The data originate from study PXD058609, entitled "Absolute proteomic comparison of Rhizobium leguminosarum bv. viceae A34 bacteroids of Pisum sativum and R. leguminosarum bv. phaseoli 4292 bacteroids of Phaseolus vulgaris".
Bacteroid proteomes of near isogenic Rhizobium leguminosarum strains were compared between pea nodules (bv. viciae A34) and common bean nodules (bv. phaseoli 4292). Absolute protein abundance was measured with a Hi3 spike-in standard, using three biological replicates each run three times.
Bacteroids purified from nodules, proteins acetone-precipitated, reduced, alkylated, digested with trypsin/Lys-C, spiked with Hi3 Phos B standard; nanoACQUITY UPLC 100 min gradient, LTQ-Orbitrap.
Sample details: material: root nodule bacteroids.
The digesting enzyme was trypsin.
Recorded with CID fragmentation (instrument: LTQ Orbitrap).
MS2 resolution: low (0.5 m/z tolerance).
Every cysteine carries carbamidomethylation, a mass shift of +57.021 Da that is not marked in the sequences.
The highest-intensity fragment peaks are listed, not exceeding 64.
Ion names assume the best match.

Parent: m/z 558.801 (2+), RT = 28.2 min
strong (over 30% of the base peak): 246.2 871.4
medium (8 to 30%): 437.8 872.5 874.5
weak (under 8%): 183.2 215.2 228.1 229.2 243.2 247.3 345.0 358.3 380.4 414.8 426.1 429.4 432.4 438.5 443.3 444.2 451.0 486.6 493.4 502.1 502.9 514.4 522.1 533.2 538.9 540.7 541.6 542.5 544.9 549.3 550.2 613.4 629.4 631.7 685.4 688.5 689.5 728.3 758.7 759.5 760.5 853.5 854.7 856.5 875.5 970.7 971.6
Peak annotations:
y2-H2O 228.1
b2 243.2
y2 246.2
y8++ 380.4
y4 432.4
y9++ 437.8
y6-H2O 613.4
y7 688.5
y7 M+1 689.5
y8 759.5
y8 M+1 760.5
b9 871.4
b9 M+1 872.5
y9 874.5
y9 M+1 875.5
b10 970.7
b10 M+1 971.6
Suggested sequence: LEDAGAKADVK (confident)
Modified residues: none
Intensity explained: 76%
Organism: Rhizobium leguminosarum
Neutral mass: 1115.587 Da